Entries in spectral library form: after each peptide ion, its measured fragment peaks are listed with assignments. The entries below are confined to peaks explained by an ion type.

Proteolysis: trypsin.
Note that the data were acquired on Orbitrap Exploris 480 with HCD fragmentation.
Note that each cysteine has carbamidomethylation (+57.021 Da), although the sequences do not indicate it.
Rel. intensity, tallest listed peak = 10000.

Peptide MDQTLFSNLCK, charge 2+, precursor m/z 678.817
101.071  5696 (Imm-Q) | 104.053  4930 (Imm-M) | 120.081  4837 (Imm-F) | 129.102  3802 (y1-H2O) | 130.086  1299 (y1-NH3) | 147.113  2835 (y1) |
197.129  902 (internal TL-H2O) | 215.139  1388 (internal TL) | 216.098  844 (internal DQ-CO) | 219.079  1440 (a2) | 228.135  959 (internal NL) | 230.114  1115 (internal QT) |
244.093  1665 (internal DQ) | 247.074  2251 (b2) | 307.143  3371 (y2) | 375.132  1973 (b3) | 420.229  932 (y3) | 458.164  1489 (b4-H2O) |
476.178  1500 (b4) | 534.269  1294 (y4) | 546.779  1230 (y9-H2O²⁺) | 589.267  809 (b5) | 621.300  5119 (y5) | 768.370  10000 (y6) |
881.454  6125 (y7) | 982.501  5019 (y8) | 1093.543  1175 (y9-NH3) | 1110.568  1243 (y9) | 1225.584  1767 (y10)
Reliability: 99%

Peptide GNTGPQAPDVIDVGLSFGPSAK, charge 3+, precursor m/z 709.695
120.081  1108 (Imm-F) | 129.102  414 (y1-H2O) | 143.118  564 (internal GL-CO) | 147.113  433 (y1) | 171.113  489 (internal GL) | 172.072  780 (b2) |
187.108  1278 (internal DV-CO) | 201.124  519 (y2-NH3) | 213.087  781 (internal PD) | 215.102  616 (internal DV) | 216.098  811 (internal NT) | 218.149  525 (y2) |
226.118  661 (internal PQ) | 229.118  1205 (internal ID) | 272.124  579 (internal DVG) | 273.121  500 (b3) | 297.156  406 (internal PQA) | 312.156  493 (internal PDV) |
328.185  340 (internal DVI) | 330.140  396 (b4) | 402.235  2527 (y4) | 459.255  4121 (y5) | 537.241  463 (b6-H2O) | 538.224  698 (b6-NH3) |
540.266  2124 (internal PDVID) | 555.252  708 (b6) | 606.325  3691 (y6) | 608.278  1444 (b7-H2O) | 609.264  2678 (b7-NH3) | 626.289  2003 (b7) |
693.357  7119 (y7) | 806.440  2791 (y8) | 838.366  1043 (b9) | 863.462  10000 (y9) | 919.426  1042 (b10-H2O) | 920.415  1663 (b10-NH3) |
937.437  2747 (b10) | 962.529  1792 (y10) | 1033.501  512 (b11-NH3) | 1050.527  589 (b11) | 1077.558  4146 (y11) | 1148.519  402 (b12-NH3) |
1165.546  2439 (b12) | 1190.646  591 (y12) | 1304.620  403 (b14-NH3) | 1321.645  931 (b14)
Reliability: 99%

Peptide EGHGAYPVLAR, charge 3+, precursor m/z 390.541
102.055  518 (a1) | 110.071  1084 (Imm-H) | 136.076  6709 (Imm-Y) | 157.133  445 (internal LA-CO) | 158.092  869 (y1-NH3) | 159.077  660 (a2) |
169.134  1422 (internal PV-CO) | 175.119  4358 (y1) | 185.128  419 (internal LA) | 197.129  692 (internal PV) | 229.130  927 (y2-NH3) | 246.156  1949 (y2) |
278.184  1633 (y5²⁺) | 342.215  439 (y3-NH3) | 356.657  406 (b7²⁺) | 359.240  10000 (y3) | 363.140  565 (b4-H2O) | 381.151  525 (b4) |
434.175  1217 (b5-H2O) | 458.308  4187 (y4) | 555.360  2993 (y5) | 587.255  1048 (a6) | 597.238  1277 (b6-H2O) | 615.251  6641 (b6)
Reliability: 99%